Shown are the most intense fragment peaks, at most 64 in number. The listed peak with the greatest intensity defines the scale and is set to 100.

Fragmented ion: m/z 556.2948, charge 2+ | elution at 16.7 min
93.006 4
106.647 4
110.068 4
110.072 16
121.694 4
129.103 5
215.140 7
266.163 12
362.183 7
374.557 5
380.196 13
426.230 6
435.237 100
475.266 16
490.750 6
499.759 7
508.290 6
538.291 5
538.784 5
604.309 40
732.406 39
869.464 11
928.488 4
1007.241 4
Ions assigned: 475.266: y5, 604.309: y6, 732.406: y7, 869.464: y8, 435.237: y8 2+, 499.759: y9 2+, 380.196: b3, 508.290: b4, 426.230: y8-H2O 2+, 490.750: y9-H2O 2+, 362.183: b3-H2O, 215.140: a2, 266.163: internal HK, 110.072: immonium H
Rank 1: LEHKETAAGR - 0.99
Modifications: none
Elemental formula: C46H78N16O16
Calculated mass: 1110.5782 Da
Mass error: -2.8 ppm
Bond coverage: 5 of 9
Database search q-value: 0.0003

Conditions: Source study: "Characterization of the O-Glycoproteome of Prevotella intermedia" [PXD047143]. The sample analysed here came from Prevotella intermedia ATCC 25611 = DSM 20706. Experimental condition: strain: ATCC 25611. Protease for the digest: trypsin. MS used: Orbitrap Fusion Lumos.